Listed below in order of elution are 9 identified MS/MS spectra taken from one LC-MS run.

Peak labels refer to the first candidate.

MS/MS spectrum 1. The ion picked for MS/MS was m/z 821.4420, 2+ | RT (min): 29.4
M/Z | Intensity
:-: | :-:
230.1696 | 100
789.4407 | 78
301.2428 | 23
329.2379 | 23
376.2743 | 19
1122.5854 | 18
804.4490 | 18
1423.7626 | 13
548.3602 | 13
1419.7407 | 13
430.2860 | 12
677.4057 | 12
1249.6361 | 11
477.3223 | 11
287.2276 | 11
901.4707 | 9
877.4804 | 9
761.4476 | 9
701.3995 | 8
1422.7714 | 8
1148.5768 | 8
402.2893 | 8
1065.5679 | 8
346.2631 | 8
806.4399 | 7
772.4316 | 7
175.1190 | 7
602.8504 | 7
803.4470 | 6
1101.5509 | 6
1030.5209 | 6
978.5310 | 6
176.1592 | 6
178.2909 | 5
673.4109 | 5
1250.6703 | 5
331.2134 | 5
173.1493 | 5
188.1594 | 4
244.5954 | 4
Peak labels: y1 (376.2743); y2 (477.3223); y3 (548.3602); y4 (677.4057); y5 (806.4399); y6 (877.4804); y7 (978.5310); y8 (1065.5679); b1 (329.2379); b2 (430.2860); b5-CH4SO (701.3995); b8-CH4SO (1030.5209); a1 (301.2428); a2 (402.2893); parent-CH4SO²⁺ (789.4407); cleaved tag (230.1696)
What it could be:
  [TMT6plex]-VTM[Oxidation]STAEEATK[TMT6plex] (confidence 0.99)
Modified residues: a TMT 6/10/11-plex tag on the N-terminus, oxidation on M3 and a TMT 6/10/11-plex tag on K11
Observed mass: 1640.869 Da
Cleavage: one end was not made by the enzyme

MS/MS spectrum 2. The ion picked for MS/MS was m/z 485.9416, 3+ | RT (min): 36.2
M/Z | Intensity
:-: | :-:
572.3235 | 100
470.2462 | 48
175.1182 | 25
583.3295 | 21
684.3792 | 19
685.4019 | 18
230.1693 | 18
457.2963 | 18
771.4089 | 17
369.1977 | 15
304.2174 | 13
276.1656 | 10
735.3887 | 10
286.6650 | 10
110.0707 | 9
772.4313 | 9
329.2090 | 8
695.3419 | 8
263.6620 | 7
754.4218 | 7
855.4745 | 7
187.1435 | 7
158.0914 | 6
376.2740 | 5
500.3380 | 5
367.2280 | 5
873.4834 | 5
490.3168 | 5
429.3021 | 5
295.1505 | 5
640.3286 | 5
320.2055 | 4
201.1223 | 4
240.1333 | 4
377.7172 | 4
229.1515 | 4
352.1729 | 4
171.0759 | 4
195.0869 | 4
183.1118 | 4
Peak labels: y1 (175.1182); y3 (369.1977); y4 (470.2462); y5 (583.3295); y6 (684.3792); y7 (771.4089); b2 (457.2963); b2²⁺ (229.1515); b3 (572.3235); b3²⁺ (286.6650); b4 (685.4019); b5 (772.4313); b6 (873.4834); y1-NH3 (158.0914); y2-NH3 (295.1505); y3-NH3 (352.1729); b5-H2O (754.4218); b5-H2O²⁺ (377.7172); b6-H2O (855.4745); a2 (429.3021); internal IS-H2O (183.1118); internal GH (195.0869); internal IS (201.1223); immonium H (110.0707); cleaved tag (230.1693)
What it could be:
  [TMT6plex]-GK[Acetyl]DISTITGHR (confidence 0.90)
Modified residues: a TMT 6/10/11-plex tag on the N-terminus and acetylation on K2
Observed mass: 1454.803 Da

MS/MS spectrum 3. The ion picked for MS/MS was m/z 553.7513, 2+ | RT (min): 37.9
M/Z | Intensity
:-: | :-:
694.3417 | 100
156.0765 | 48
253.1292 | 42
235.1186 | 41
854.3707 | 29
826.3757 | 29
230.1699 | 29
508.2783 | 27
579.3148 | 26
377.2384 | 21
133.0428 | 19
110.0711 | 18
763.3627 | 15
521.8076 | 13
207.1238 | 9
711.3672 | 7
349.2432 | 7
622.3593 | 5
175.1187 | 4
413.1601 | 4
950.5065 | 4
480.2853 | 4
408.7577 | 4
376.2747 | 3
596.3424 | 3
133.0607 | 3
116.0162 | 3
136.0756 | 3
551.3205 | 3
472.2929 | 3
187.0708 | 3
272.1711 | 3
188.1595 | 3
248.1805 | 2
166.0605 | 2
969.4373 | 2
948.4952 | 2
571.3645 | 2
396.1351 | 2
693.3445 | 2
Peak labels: y1 (156.0765); y2 (253.1292); y3 (413.1601); b1 (377.2384); b2 (508.2783); b3 (579.3148); b4 (694.3417); b5 (854.3707); y2-H2O (235.1186); a1 (349.2432); a2 (480.2853); a3 (551.3205); a5 (826.3757); internal AD (187.0708); immonium H (110.0711); immonium C(cam) (133.0428); cleaved tag (230.1699)
What it could be:
  [TMT6plex]-FMADC[Carbamidomethyl]PH (confidence 0.99)
Modified residues: a TMT 6/10/11-plex tag on the N-terminus and carbamidomethylation on C5
Observed mass: 1105.488 Da
Cleavage: one end was not made by the enzyme

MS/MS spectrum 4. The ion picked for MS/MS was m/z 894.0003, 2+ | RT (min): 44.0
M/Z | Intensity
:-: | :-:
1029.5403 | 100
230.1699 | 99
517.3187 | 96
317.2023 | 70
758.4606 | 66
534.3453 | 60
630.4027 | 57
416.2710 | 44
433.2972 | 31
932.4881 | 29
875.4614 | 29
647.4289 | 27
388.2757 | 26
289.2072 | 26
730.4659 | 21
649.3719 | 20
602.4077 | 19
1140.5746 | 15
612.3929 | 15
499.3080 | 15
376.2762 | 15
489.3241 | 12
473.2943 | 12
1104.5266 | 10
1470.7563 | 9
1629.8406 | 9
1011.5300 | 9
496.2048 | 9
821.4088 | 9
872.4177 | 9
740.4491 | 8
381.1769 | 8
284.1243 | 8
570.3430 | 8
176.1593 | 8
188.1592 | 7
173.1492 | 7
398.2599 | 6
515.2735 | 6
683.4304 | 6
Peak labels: y1 (376.2762); y2 (433.2972); y3 (534.3453); y4 (649.3719); y6 (875.4614); y7 (932.4881); y8 (1029.5403); y8²⁺ (515.2735); b1 (317.2023); b2 (416.2710); b3 (517.3187); b4 (630.4027); b5 (758.4606); y8-H2O (1011.5300); y9-NH3 (1140.5746); b2-H2O (398.2599); b3-H2O (499.3080); b4-H2O (612.3929); b5-H2O (740.4491); a1 (289.2072); a2 (388.2757); a3 (489.3241); a4 (602.4077); a5 (730.4659); internal GPE (284.1243); internal PGPE (381.1769); internal PGPED (496.2048); cleaved tag (230.1699)
What it could be:
  [TMT6plex]-SVTLQPGPEDTGK[TMT6plex] (confidence 0.99)
Modified residues: a TMT 6/10/11-plex tag on the N-terminus and a TMT 6/10/11-plex tag on K13
Observed mass: 1785.986 Da
Cleavage: one end was not made by the enzyme

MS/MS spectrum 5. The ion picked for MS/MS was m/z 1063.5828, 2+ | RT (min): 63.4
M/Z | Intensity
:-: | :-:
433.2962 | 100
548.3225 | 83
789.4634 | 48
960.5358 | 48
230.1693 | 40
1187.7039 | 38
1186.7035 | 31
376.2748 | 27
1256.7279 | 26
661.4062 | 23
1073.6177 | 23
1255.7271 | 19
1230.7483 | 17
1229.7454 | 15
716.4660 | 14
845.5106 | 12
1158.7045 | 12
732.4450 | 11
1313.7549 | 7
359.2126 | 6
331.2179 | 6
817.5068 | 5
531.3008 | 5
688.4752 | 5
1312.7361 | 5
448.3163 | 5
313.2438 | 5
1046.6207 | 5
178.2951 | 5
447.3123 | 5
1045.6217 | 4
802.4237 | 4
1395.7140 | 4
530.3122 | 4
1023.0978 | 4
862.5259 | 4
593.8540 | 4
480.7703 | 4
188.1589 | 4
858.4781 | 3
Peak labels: y1 (376.2748); y2 (433.2962); y3 (548.3225); b1 (359.2126); b2 (716.4660); b3 (845.5106); b4 (960.5358); b5 (1073.6177); b6 (1186.7035); b6²⁺ (593.8540); y3-H2O (530.3122); y3-NH3 (531.3008); a1 (331.2179); a2 (688.4752); a5 (1045.6217); a6 (1158.7045); cleaved tag (230.1693); a5 M+1 (1046.6207); b6 M+1 (1187.7039)
What it could be:
  [TMT6plex]-EK[TMT6plex]EDLLC[Carbamidomethyl]GATDGK[TMT6plex] via the M+3 peak (confidence 0.90)
Modified residues: a TMT 6/10/11-plex tag on the N-terminus, a TMT 6/10/11-plex tag on K2, carbamidomethylation on C7 and a TMT 6/10/11-plex tag on K13
Observed mass: 2125.151 Da (M+3 peak)

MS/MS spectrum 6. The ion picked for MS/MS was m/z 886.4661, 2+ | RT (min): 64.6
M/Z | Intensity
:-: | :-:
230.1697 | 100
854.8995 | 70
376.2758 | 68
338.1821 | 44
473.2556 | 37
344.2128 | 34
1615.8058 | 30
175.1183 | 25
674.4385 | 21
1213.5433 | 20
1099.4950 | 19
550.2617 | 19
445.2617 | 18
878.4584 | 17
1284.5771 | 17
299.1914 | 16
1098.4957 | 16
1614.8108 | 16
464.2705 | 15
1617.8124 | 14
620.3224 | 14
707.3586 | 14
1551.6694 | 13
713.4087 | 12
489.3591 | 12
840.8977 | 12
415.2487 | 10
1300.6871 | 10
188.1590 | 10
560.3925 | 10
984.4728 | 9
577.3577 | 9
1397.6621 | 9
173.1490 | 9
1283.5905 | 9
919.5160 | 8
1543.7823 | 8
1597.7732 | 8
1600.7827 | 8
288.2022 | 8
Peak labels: y1 (376.2758); y2 (489.3591); y3 (560.3925); y4 (674.4385); b1 (344.2128); b2 (473.2556); b3 (620.3224); b4 (707.3586); b7 (1098.4957); a2 (445.2617); cleaved tag (230.1697); b7 M+1 (1099.4950)
What it could be:
  [TMT6plex]-NEFSFEDNAIK[TMT6plex] (confidence 0.99)
Modified residues: a TMT 6/10/11-plex tag on the N-terminus and a TMT 6/10/11-plex tag on K11
Observed mass: 1770.918 Da
Cleavage: one end was not made by the enzyme

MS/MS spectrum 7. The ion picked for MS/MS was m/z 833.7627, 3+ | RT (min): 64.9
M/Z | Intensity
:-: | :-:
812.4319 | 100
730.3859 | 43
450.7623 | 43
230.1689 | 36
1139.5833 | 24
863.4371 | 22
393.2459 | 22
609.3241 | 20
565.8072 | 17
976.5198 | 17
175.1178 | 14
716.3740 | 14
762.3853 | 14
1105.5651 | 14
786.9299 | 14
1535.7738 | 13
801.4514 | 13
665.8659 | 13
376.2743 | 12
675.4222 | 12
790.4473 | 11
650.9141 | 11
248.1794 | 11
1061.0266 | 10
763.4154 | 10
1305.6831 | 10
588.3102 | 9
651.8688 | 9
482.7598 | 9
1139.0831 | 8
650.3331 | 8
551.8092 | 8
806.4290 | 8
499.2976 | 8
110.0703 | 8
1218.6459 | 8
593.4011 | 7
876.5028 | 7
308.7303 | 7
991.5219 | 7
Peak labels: y1 (175.1178); y5 (588.3102); y6 (716.3740); y7 (863.4371); y8 (976.5198); y9 (1105.5651); y10 (1218.6459); y11 (1305.6831); y13 (1535.7738); b4²⁺ (482.7598); b9²⁺ (762.3853); parent-CH4SO³⁺ (812.4319); cleaved tag (230.1689)
What it could be:
  [TMT6plex]-M[Oxidation]K[TMT6plex]DDTESLEIFQNEVAR (confidence 0.99)
Modified residues: a TMT 6/10/11-plex tag on the N-terminus, oxidation on M1 and a TMT 6/10/11-plex tag on K2
Observed mass: 2498.266 Da
Cleavage: one end was not made by the enzyme

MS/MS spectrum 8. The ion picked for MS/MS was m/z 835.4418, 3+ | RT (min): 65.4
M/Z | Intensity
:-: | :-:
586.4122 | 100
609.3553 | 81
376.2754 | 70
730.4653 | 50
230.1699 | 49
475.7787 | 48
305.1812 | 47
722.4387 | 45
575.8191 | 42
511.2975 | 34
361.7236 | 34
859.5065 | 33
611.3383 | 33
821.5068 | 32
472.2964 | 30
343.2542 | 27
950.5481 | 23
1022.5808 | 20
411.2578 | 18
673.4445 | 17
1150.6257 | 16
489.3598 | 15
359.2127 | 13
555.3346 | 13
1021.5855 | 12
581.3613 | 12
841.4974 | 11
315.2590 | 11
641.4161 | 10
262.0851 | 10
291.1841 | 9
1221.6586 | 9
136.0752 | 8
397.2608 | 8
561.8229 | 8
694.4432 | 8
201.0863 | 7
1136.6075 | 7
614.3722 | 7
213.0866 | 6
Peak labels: y1 (376.2754); y2 (489.3598); y3 (586.4122); y4 (673.4445); y5 (730.4653); y6 (859.5065); y7 (1022.5808); y8 (1136.6075); b1 (359.2127); b2 (472.2964); b3 (609.3553); b3²⁺ (305.1812); b4 (722.4387); b4²⁺ (361.7236); b5 (821.5068); b5²⁺ (411.2578); b6 (950.5481); b6²⁺ (475.7787); b7 (1021.5855); b7²⁺ (511.2975); b8 (1150.6257); b8²⁺ (575.8191); b9 (1221.6586); b9²⁺ (611.3383); y6-H2O (841.4974); a3 (581.3613); a4 (694.4432); internal EA (201.0863); internal M[Oxidation]N (262.0851); immonium Y (136.0752); cleaved tag (230.1699)
What it could be:
  [TMT6plex]-ELHIVEAEAM[Oxidation]NYEGSPIK[TMT6plex] (confidence 0.99)
Modified residues: a TMT 6/10/11-plex tag on the N-terminus, oxidation on M10 and a TMT 6/10/11-plex tag on K18
Observed mass: 2503.304 Da
Cleavage: one end was not made by the enzyme

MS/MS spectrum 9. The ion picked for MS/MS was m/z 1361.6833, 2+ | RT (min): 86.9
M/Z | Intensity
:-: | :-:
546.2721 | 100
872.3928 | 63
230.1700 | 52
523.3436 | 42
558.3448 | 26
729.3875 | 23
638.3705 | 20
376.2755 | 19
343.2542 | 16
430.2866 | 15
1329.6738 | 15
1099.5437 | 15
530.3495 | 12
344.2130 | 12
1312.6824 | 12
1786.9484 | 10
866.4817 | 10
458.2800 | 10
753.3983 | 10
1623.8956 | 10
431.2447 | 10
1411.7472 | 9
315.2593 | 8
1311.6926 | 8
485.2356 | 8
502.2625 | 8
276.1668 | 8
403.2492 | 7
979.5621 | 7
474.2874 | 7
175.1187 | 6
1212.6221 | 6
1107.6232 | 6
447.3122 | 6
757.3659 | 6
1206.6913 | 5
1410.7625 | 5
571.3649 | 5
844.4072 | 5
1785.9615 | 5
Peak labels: y1 (376.2755); y2 (523.3436); y3 (638.3705); y4 (753.3983); y5 (866.4817); y6 (979.5621); y7 (1107.6232); y8 (1206.6913); b1 (344.2130); b2 (431.2447); b3 (546.2721); b5 (757.3659); b6 (872.3928); y14-CH4SO (1785.9615); a2 (403.2492); cleaved tag (230.1700)
What it could be:
  [TMT6plex]-NSDPNDPNGEM[Oxidation]VVQLLDDFK[TMT6plex] via the M+1 peak (confidence 0.85)
Modified residues: a TMT 6/10/11-plex tag on the N-terminus, oxidation on M11 and a TMT 6/10/11-plex tag on K20
Observed mass: 2721.352 Da (M+1 peak)

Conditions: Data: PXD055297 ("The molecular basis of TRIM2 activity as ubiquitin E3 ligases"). The study covers Homo sapiens and Mus musculus. Lysis, reduction/alkylation, SP3 trypsin digestion, TMT isobaric labelling, pooling, offline high pH reversed-phase fractionation; nanoLC C18 with DDA on Orbitrap Fusion Lumos, positive mode. The digest was prepared with trypsin. Note that fragmentation was by HCD.